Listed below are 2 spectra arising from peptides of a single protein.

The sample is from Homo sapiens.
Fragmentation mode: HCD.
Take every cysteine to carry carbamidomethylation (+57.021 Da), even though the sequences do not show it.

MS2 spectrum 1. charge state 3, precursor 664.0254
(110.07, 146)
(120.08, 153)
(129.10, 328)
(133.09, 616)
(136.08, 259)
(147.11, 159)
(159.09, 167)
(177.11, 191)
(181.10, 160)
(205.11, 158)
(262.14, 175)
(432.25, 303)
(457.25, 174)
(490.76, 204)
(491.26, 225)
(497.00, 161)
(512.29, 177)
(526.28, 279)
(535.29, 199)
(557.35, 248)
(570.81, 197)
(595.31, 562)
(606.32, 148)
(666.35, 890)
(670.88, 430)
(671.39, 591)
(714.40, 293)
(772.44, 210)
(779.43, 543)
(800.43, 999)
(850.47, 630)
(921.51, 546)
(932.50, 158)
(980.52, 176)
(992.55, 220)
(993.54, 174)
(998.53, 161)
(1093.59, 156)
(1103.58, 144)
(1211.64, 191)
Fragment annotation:
* 129.10 = y1-H2O
* 136.08 = Imm-Y
* 147.11 = y1
* 262.14 = y2
* 432.25 = y4
* 490.76 = b8-H2O 2+
* 491.26 = b8-H2O 2+ 13C
* 535.29 = b9 2+
* 595.31 = y5
* 606.32 = b11 2+
* 666.35 = y6
* 779.43 = y7
* 850.47 = y8
* 921.51 = y9
* 992.55 = y10
* 1093.59 = y11
* 1211.64 = b11
Candidates:
- [Carbamyl]-MRIINEPTAAAIAYGLDK (prob. 0.99)

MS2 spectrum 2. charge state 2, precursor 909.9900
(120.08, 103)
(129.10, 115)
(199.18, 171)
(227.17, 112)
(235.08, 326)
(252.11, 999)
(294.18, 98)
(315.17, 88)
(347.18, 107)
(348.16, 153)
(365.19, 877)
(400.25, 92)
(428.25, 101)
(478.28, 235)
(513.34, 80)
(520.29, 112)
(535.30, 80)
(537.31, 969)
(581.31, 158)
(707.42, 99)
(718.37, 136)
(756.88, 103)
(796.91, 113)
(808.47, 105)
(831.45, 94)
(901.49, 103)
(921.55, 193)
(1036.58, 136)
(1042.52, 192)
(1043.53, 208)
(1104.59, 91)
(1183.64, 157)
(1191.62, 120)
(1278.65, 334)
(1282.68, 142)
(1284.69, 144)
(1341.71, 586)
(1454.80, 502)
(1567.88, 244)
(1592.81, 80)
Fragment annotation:
* 120.08 = Imm-F
* 199.18 = int. LL-CO
* 227.17 = int. LL
* 235.08 = b2-NH3
* 252.11 = b2
* 347.18 = b3-H2O
* 348.16 = b3-NH3
* 365.19 = b3
* 478.28 = b4
* 520.29 = y5-NH3
* 535.30 = b5
* 537.31 = y5
* 707.42 = y7
* 808.47 = y8
* 901.49 = prec-NH3 2+
* 921.55 = y9
* 1036.58 = y10
* 1183.64 = y11
* 1282.68 = b12
* 1284.69 = y12
* 1341.71 = y13
* 1454.80 = y14
* 1567.88 = y15
Candidates:
- NHLLGTFDLTGIPPAPR (prob. 0.90)

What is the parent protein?
Endoplasmic reticulum chaperone BiP (HSPA5, P11021).

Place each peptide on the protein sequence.
MRIINEPTAAAIAYGLDK (196-213), NHLLGTFDLTGIPPAPR (476-492).

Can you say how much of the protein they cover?
Residue count: 35 covered of 654 total (5%).